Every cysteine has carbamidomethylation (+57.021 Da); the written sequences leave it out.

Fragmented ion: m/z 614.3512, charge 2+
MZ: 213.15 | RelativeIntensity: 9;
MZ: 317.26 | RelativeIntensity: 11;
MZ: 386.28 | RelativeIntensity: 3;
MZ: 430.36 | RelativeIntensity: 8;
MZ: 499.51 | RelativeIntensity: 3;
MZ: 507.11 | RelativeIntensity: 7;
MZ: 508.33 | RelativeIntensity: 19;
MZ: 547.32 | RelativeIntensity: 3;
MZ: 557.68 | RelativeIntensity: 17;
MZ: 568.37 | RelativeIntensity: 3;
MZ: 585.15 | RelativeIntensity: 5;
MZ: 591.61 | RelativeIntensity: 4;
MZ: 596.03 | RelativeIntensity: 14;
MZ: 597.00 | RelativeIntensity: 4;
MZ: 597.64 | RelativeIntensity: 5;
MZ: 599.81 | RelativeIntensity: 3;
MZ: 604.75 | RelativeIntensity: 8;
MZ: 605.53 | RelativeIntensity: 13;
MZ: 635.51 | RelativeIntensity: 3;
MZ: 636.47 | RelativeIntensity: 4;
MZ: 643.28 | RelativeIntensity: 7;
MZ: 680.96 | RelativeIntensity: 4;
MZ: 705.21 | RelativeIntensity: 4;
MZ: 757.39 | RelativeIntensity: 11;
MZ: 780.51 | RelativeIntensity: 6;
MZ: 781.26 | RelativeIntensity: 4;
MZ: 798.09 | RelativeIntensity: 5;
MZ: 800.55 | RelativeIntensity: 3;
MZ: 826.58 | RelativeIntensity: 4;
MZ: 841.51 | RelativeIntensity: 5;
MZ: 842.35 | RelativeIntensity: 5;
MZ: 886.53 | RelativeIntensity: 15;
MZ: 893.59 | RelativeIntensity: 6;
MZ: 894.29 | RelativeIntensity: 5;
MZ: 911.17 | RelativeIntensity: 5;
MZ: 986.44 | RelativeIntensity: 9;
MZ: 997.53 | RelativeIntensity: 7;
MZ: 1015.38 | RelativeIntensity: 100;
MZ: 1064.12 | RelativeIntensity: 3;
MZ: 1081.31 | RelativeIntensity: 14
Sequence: IVEENNVIGLK
Conf.: 99%
Modifications: none
Chemical formula: C54H94N14O18
Calculated mass: 1226.6871 Da
Error: +0.6 ppm
Intensity explained: 68%
Bonds covered: 8 of 10
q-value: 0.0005
Neutral mass: 1226.688 Da
Interpreted peaks:
- y(3), 317.26
- y(4), 430.36
- y(6), 643.28
- y(7), 757.39
- y(8), 886.53
- y(9), 1015.38
- y(9)++, 508.33
- y(10)++, 557.68
- b(2), 213.15
- b(5), 585.15
- b(7), 798.09
- b(8), 911.17
- b(10), 1081.31
- y(9)-H2O, 997.53
- b(8)-NH3, 894.29
- p-H2O++, 605.53

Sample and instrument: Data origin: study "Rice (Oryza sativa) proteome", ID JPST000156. Species: Oryza sativa. The peptides come from proteins digested with trypsin. The data come from LTQ Orbitrap. Fragment tolerance: 0.5 m/z.